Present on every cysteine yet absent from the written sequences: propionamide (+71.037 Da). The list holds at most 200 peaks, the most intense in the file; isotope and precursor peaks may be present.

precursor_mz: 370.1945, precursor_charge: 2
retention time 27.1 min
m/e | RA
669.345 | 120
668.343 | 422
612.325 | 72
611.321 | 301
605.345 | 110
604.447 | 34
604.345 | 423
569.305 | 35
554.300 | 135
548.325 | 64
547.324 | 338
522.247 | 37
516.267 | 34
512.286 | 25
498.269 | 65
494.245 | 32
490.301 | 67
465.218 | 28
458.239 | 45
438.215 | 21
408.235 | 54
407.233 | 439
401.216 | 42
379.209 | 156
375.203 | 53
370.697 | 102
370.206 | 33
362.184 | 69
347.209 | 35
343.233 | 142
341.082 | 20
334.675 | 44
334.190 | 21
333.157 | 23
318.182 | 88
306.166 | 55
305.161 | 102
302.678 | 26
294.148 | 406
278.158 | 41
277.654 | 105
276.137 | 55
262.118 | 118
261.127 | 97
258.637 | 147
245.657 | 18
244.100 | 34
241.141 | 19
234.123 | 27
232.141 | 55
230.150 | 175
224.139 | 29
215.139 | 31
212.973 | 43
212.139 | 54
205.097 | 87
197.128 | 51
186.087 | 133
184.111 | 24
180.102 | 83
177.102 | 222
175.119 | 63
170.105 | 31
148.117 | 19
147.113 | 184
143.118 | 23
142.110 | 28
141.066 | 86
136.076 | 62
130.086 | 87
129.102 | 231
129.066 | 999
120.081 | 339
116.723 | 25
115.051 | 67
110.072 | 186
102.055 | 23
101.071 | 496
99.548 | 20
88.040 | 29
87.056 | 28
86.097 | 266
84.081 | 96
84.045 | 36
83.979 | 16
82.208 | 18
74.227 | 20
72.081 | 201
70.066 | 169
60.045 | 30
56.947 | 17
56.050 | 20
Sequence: AGGFLM[Oxidation]K
Certainty: 99%
Not ruled out: none
Mods: oxidation on M6; Calculated mass: 738.3734 Da; Error: +1.4 ppm; Explained intensity: 74%; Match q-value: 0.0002; Species: Bos taurus; Observed mass: 738.374 Da; Order taken from the database: none
Annotation: 147.113 = y1, 294.148 = y2, 407.233 = y3, 554.300 = y4, 277.654 = y4++, 611.321 = y5, 668.343 = y6, 334.675 = y6++, 129.066 = b2, 186.087 = b3, 333.157 = b4, 129.102 = y1-H2O, 130.086 = y1-NH3, 230.150 = y2-CH4SO, 276.137 = y2-H2O, 343.233 = y3-CH4SO, 490.301 = y4-CH4SO, 547.324 = y5-CH4SO, 604.345 = y6-CH4SO, 302.678 = y6-CH4SO++, 101.071 = a2, 305.161 = a4, 87.056 = internal-GG-CO, 115.051 = internal-GG, 177.102 = internal-GF-CO, 205.097 = internal-GF, 261.127 = internal-LM[Oxidation], 262.118 = internal-GGF, 318.182 = internal-GFL, 375.203 = internal-GGFL, 465.218 = internal-GFLM[Oxidation], 84.081 = Imm-K-NH3, 86.097 = Imm-L/I, 120.081 = Imm-F, 148.117 = y1 iso1, 278.158 = y4++ iso1, 408.235 = y3 iso1, 548.325 = y5-CH4SO iso1, 605.345 = y6-CH4SO iso1, 612.325 = y5 iso1, 669.345 = y6 iso1

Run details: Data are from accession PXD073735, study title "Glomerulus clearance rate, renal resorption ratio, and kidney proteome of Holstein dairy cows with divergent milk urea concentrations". The sample was prepared from Bos taurus. Recorded for this sample: strain: German Holstein; material: kidney cortex and medulla; medium: total mixed ration, 15% crude protein. For digestion, trypsin was used. Which instrument? Q Exactive HF.